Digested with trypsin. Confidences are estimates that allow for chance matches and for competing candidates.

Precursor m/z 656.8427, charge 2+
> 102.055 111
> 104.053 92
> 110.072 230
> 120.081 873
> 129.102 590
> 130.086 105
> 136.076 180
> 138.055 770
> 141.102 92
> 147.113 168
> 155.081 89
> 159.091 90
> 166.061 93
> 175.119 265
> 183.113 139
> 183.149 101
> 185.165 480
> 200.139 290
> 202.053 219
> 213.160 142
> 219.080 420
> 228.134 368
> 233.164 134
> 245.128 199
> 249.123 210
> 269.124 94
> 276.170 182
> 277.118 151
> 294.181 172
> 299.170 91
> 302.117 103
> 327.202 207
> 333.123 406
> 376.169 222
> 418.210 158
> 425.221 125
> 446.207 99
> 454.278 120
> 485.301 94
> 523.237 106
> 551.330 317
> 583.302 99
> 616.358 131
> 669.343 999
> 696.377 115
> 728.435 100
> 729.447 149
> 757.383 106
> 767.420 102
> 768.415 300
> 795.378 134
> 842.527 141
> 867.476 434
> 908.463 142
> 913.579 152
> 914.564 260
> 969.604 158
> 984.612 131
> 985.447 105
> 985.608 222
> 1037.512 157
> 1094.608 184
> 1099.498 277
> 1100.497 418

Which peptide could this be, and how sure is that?
AM(+15.99)NIVVPFMFK (0.99)

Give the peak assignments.
147.113 -> y_1 | 294.181 -> y_2 | 425.221 -> y_3 | 669.343 -> y_5 | 768.415 -> y_6 | 867.476 -> y_7 | 1094.608 -> y_9 | 219.080 -> b_2 | 333.123 -> b_3 | 446.207 -> b_4 | 129.102 -> y_1-H2O | 130.086 -> y_1-NH3 | 276.170 -> y_2-H2O | 155.081 -> b_2-CH4SO | 269.124 -> b_3-CH4SO | 418.210 -> a_4 | 327.202 -> internal-NIV | 376.169 -> internal-PFM | 523.237 -> internal-PFMF | 104.053 -> immonium M | 120.081 -> immonium F

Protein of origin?
Iron-sulfur clusters transporter ABCB7, mitochondrial (Abcb7, Q61102), residues 152 to 162.

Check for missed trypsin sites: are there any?
Zero.

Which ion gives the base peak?
m/z 669.343 is due to y_5, that is, the last 5 residues (PFMFK), charge 1+.

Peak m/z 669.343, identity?
It is y_5 at m/z 669.343: the last 5 residues (PFMFK), charge 1+.